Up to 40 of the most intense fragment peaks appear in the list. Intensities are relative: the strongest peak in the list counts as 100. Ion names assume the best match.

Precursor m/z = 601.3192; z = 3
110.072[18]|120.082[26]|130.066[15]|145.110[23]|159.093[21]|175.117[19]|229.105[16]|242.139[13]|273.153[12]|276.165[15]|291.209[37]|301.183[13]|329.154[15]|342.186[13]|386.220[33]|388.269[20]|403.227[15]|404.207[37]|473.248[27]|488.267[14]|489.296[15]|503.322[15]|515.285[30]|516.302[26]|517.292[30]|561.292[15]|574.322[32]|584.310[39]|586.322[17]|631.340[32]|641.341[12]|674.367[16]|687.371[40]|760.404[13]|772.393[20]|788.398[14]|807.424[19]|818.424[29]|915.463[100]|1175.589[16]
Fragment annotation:
m/z 175.117: y1 +R
m/z 687.371: y6
m/z 915.463: y8 +PM
m/z 515.285: b3 +(itraq4)-LQE
m/z 788.398: b5 +SW
m/z 584.310: b4-H2O
m/z 760.404: a5
m/z 145.110: intact tag
Proposed sequence: (itraq4)-LQESWVPMLQEAAR
Confidence: 90%
Chemical formula: C77[13C]3H128N21[15N]O23S
Calculated mass: 1800.9314 Da
Mass error: +2.4 ppm
Cleavages seen: 5 of 13
Protein: IclR family transcriptional regulator (DN052_07845, A0A2W1K310)
Taxon: Acidithiobacillus ferrooxidans
Observed mass: 1800.936 Da
Stretches of unproven order: L1-E3, S4-W5, P7-M8, L9-A13

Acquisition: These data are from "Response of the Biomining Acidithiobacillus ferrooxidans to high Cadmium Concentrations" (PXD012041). The sample comes from Acidithiobacillus ferrooxidans ATCC 53993. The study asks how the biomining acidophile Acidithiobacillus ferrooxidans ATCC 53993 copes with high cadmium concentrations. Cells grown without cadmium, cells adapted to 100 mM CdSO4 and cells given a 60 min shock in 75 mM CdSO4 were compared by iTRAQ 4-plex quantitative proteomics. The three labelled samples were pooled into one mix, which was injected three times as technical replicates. Recorded for this sample: strain: ATCC 53993; material: cells; itraq mix: control (114), adapted to 100 mM CdSO4 (115), 60 min shock in 75 mM CdSO4 (116). Enzyme: trypsin. Which instrument? TripleTOF 5600.